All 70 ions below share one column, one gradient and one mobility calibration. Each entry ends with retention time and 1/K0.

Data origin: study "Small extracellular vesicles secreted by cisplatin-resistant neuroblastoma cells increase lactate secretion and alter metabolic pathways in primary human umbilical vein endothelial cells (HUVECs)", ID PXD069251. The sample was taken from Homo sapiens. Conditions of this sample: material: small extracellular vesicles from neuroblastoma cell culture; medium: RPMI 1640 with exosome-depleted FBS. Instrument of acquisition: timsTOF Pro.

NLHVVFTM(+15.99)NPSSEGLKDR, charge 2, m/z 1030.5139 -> 1/K0 1.246, RT 23.5 min
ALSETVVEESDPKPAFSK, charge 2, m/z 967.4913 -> 1/K0 1.214, RT 25.6 min
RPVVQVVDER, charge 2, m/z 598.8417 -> 1/K0 0.914, RT 14.6 min
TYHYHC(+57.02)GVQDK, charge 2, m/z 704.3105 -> 1/K0 0.991, RT 9.2 min
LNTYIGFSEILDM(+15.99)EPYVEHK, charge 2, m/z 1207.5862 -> 1/K0 1.326, RT 46.7 min
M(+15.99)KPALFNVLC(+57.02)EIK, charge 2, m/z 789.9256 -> 1/K0 1.067, RT 41.7 min
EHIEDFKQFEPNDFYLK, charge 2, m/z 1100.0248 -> 1/K0 1.216, RT 36.9 min
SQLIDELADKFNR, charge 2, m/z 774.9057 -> 1/K0 1.043, RT 37.5 min
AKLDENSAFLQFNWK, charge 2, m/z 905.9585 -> 1/K0 1.115, RT 40.0 min
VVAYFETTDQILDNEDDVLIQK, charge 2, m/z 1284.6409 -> 1/K0 1.321, RT 49.6 min
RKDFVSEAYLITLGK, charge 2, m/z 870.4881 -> 1/K0 1.109, RT 35.8 min
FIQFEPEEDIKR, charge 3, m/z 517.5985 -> 1/K0 0.806, RT 29.3 min
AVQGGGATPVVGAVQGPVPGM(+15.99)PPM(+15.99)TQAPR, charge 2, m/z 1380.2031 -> 1/K0 1.316, RT 30.5 min
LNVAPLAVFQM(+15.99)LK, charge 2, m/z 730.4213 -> 1/K0 1.023, RT 50.9 min
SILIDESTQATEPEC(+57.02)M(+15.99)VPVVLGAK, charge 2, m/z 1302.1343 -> 1/K0 1.311, RT 42.3 min
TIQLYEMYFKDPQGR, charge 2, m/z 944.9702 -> 1/K0 1.168, RT 37.6 min
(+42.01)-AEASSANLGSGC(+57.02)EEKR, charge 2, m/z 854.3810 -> 1/K0 1.122, RT 14.8 min
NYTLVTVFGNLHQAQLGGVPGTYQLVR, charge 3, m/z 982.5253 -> 1/K0 1.127, RT 50.5 min
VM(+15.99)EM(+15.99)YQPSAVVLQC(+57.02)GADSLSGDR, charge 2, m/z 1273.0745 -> 1/K0 1.255, RT 36.1 min
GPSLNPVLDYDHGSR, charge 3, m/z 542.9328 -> 1/K0 0.812, RT 26.8 min
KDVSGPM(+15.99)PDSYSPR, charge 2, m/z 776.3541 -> 1/K0 0.999, RT 12.9 min
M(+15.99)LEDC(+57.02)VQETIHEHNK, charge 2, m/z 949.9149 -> 1/K0 1.154, RT 19.1 min
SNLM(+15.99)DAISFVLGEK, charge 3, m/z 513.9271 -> 1/K0 0.795, RT 52.4 min
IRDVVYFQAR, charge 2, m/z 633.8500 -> 1/K0 0.943, RT 22.7 min
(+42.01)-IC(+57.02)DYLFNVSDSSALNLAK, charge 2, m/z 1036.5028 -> 1/K0 1.182, RT 54.4 min
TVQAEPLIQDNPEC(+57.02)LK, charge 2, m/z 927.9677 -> 1/K0 1.118, RT 31.3 min
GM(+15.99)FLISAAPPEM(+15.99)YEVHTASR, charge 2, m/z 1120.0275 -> 1/K0 1.223, RT 32.8 min
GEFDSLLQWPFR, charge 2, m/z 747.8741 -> 1/K0 0.997, RT 56.5 min
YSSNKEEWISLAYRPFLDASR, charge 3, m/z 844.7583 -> 1/K0 1.080, RT 42.1 min
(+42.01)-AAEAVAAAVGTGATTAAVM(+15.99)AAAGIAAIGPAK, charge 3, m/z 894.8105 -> 1/K0 1.193, RT 56.2 min
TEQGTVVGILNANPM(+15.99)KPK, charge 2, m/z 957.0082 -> 1/K0 1.240, RT 26.8 min
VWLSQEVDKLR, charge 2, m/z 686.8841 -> 1/K0 1.026, RT 31.4 min
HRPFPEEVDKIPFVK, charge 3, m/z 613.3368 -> 1/K0 0.907, RT 29.4 min
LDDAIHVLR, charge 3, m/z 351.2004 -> 1/K0 0.743, RT 23.1 min
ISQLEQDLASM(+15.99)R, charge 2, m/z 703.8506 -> 1/K0 0.977, RT 25.0 min
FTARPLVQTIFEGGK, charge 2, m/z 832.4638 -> 1/K0 1.080, RT 37.5 min
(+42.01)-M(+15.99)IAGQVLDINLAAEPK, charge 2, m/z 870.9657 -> 1/K0 1.149, RT 47.0 min
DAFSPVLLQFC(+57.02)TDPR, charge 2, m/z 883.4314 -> 1/K0 1.123, RT 49.4 min
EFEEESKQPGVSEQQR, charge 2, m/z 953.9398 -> 1/K0 1.126, RT 12.9 min
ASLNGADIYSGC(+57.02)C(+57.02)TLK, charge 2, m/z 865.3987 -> 1/K0 1.074, RT 28.2 min
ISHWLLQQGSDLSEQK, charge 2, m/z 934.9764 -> 1/K0 1.140, RT 29.0 min
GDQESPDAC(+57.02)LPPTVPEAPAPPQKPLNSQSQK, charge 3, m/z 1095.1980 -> 1/K0 1.057, RT 29.2 min
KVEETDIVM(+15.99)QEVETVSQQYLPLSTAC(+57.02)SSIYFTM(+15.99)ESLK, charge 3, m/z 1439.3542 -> 1/K0 1.232, RT 56.3 min
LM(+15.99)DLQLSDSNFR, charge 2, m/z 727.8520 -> 1/K0 1.008, RT 31.4 min
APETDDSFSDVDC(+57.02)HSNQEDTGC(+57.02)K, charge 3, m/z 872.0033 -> 1/K0 0.945, RT 17.5 min
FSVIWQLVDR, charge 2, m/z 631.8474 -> 1/K0 0.904, RT 48.2 min
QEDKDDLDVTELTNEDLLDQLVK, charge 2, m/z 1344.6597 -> 1/K0 1.353, RT 50.9 min
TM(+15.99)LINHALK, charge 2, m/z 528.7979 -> 1/K0 0.889, RT 14.0 min
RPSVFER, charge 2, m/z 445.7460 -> 1/K0 0.798, RT 10.8 min
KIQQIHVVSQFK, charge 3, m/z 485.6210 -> 1/K0 0.810, RT 18.0 min
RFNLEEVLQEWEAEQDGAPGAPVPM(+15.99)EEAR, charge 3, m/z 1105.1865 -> 1/K0 1.058, RT 51.4 min
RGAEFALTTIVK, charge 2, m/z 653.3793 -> 1/K0 0.957, RT 31.0 min
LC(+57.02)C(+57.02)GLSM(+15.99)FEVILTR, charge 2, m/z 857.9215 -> 1/K0 1.091, RT 47.6 min
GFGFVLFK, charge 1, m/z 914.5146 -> 1/K0 1.243, RT 46.1 min
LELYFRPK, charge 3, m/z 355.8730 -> 1/K0 0.717, RT 26.3 min
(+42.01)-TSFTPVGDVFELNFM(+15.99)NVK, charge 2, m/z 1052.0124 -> 1/K0 1.190, RT 56.7 min
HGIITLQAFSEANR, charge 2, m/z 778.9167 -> 1/K0 1.040, RT 31.9 min
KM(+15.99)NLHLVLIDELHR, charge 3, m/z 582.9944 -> 1/K0 0.844, RT 29.6 min
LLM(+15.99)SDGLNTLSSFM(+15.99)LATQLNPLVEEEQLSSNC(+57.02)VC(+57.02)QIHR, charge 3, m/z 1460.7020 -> 1/K0 1.210, RT 56.2 min
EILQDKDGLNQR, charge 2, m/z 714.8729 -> 1/K0 1.004, RT 15.7 min
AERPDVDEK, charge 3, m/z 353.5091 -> 1/K0 0.709, RT 8.0 min
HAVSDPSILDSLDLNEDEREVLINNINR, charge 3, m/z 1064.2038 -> 1/K0 1.075, RT 46.1 min
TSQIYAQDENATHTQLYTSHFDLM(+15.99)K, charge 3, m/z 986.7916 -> 1/K0 1.156, RT 29.1 min
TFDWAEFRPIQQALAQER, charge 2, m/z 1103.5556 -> 1/K0 1.257, RT 47.8 min
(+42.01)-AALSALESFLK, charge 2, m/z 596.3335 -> 1/K0 0.930, RT 54.0 min
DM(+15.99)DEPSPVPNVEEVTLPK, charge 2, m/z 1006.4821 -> 1/K0 1.157, RT 39.1 min
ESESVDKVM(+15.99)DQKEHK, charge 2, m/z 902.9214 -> 1/K0 1.069, RT 7.8 min
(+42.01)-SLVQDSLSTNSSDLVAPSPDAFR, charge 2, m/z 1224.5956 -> 1/K0 1.386, RT 50.0 min
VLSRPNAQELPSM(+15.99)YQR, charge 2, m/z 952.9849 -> 1/K0 1.128, RT 20.1 min
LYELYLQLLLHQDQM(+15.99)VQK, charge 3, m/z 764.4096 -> 1/K0 0.993, RT 49.5 min